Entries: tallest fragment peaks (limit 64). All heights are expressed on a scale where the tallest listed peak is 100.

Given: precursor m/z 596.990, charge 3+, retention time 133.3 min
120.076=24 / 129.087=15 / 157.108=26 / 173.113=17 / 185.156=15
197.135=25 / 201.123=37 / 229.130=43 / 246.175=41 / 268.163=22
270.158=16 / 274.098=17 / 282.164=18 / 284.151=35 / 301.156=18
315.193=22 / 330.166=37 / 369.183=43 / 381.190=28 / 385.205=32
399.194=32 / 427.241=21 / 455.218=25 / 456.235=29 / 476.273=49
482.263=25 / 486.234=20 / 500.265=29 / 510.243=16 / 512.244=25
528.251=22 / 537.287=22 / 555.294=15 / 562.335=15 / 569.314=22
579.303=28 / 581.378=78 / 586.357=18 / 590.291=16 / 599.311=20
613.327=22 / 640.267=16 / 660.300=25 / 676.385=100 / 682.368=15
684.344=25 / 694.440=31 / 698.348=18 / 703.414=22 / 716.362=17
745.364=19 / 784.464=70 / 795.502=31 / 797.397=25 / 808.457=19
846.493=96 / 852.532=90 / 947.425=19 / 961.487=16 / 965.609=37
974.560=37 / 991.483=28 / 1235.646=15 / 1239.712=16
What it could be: {"ESLSEIGVQGITVTEVK": "90%"}
Modified residues: none; Chemical formula: C77H133N19O29; Matched intensity: 21%; Bonds covered: 5 of 16; Precursor neutral mass: 1787.948 Da; Order taken from the database: E1-L3, S4-V8, G10-I11, T12-V13, T14-K17
Peak identities:
676.39,y6
846.49,y8
476.27,y4
974.56,y9
330.17,b3
399.19,b4-H2O
797.40,b8-H2O
698.35,b7-H2O

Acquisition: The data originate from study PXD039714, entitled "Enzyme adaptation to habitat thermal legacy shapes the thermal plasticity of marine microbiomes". Conditions of this sample: organism: marine sediment microbial community; material: marine sediment proteome. The peptides come from proteins digested with trypsin. Acquisition was done on TripleTOF 5600.